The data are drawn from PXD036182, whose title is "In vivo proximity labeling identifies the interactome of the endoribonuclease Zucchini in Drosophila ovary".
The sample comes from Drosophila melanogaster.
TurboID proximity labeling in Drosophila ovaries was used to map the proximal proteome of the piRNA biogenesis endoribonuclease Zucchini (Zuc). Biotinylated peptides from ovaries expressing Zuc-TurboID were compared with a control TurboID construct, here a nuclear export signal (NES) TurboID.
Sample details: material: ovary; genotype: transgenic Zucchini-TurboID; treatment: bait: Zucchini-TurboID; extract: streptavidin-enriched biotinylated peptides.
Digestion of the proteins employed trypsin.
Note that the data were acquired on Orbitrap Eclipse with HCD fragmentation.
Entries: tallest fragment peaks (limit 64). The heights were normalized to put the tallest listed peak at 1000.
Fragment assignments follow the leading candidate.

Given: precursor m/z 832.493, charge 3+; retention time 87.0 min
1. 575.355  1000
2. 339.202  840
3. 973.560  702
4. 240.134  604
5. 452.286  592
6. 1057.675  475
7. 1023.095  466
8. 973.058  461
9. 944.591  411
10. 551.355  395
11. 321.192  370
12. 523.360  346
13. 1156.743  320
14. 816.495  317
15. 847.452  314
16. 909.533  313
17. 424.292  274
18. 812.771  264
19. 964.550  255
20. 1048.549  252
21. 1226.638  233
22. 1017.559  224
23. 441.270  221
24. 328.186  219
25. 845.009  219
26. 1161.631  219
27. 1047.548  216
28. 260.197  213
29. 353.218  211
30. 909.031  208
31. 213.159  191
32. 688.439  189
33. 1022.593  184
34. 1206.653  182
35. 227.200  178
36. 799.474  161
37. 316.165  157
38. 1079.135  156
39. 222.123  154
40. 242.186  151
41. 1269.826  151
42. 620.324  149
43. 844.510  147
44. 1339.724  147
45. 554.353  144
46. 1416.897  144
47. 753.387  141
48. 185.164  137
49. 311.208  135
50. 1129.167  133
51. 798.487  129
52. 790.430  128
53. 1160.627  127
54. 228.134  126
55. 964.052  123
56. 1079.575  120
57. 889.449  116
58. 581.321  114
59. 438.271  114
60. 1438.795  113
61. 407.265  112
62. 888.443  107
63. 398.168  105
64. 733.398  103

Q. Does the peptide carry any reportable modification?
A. Yes. What should be reported: cyclisation to pyroglutamate on the N-terminus.

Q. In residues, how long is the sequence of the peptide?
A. Its length is 22 residues.

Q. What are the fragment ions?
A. y2 +IK 260.197; y3 +F 407.265; y5 +PA 575.355; y6 +I 688.439; y7 +Q 816.495; y8 +K 944.591; y9 +L 1057.675; y10 +V 1156.743; y11 +L 1269.826; y12 +F 1416.897; y15++ +AAE 844.510; y16++ +E 909.031; y17++ +Q 973.058; y18++ +V 1022.593; y19++ +L 1079.135; b2 +(-17.03)-QK 240.134; b3 +V 339.202; b4 +L 452.286; b5 +V 551.355; b10 1079.575; b11 +F 1226.638; b12 +L 1339.724; b13 +V 1438.795; y2-H2O 242.186; y7-NH3 799.474; y17-H2O++ 964.052; y17-NH3++ 964.550; b2-H2O 222.123; b3-H2O 321.192; a3 311.208; a4 424.292; a5 523.360; int VL-CO 185.164; int VL 213.159; int VQ 228.134; int PAF 316.165; y15++ isotope 845.009; y16++ isotope 909.533; y17++ isotope 973.560

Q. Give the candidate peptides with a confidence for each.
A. (-17.03)-QKVLVQEAAEFLVLKQIPAFIK
Match confidence: firm

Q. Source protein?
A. Protein clueless (clu, A1ZAB5), residues 843 to 864.

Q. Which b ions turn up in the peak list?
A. b2, b3, b4, b5, b10, b11, b12 and b13.

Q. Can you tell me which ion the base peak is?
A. It is y5 at m/z 575.355: the last 5 residues (PAFIK), charge 1+.

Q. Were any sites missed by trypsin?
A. Cleavage was missed after K2 and K15, for a total of 2.